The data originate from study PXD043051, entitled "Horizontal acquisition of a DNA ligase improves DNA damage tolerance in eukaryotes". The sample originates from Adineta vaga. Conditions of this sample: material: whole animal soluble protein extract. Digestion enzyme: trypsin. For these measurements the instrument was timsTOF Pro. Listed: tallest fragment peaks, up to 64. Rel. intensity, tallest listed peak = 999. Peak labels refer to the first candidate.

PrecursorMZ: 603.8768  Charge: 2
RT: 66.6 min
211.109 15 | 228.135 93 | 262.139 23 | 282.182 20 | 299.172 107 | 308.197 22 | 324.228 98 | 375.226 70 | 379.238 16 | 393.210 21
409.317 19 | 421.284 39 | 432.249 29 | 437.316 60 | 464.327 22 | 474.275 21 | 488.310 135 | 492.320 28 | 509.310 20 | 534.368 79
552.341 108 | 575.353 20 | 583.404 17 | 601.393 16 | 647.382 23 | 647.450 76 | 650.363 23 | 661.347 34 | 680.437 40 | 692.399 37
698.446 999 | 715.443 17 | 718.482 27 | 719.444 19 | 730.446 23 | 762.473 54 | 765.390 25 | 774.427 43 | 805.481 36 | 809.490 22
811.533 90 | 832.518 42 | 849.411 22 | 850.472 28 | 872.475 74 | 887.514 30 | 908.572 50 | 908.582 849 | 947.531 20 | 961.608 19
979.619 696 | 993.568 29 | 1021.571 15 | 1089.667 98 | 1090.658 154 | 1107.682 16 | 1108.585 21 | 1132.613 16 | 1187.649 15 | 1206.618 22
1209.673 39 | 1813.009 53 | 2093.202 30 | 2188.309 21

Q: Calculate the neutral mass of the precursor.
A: It comes to 1205.739 Da, via (m/z − 1.00728) × 2.

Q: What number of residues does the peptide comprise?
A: The peptide has 11 residues.

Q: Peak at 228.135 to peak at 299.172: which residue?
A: The match is alanine (A): gap 71.037, residue mass 71.037.

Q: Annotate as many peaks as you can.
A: 262.139 is y(2) | 375.226 is y(3) | 488.310 is y(4) | 601.393 is y(5) | 698.446 is y(6) | 811.533 is y(7) | 908.582 is y(8) | 979.619 is y(9) | 1107.682 is y(10) | 228.135 is b(2) | 299.172 is b(3) | 509.310 is b(5) | 719.444 is b(7) | 680.437 is y(6)-H2O | 961.608 is y(9)-H2O | 1089.667 is y(10)-H2O | 1090.658 is y(10)-NH3 | 211.109 is b(2)-NH3 | 282.182 is internal API | 308.197 is internal PIP | 324.228 is internal IPI | 421.284 is internal PIPI | 437.316 is internal IPII | 534.368 is internal PIPII | 552.341 is internal PIILD | 647.450 is internal PIPIIL

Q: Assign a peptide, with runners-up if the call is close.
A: VQAPIPIILDK - very strong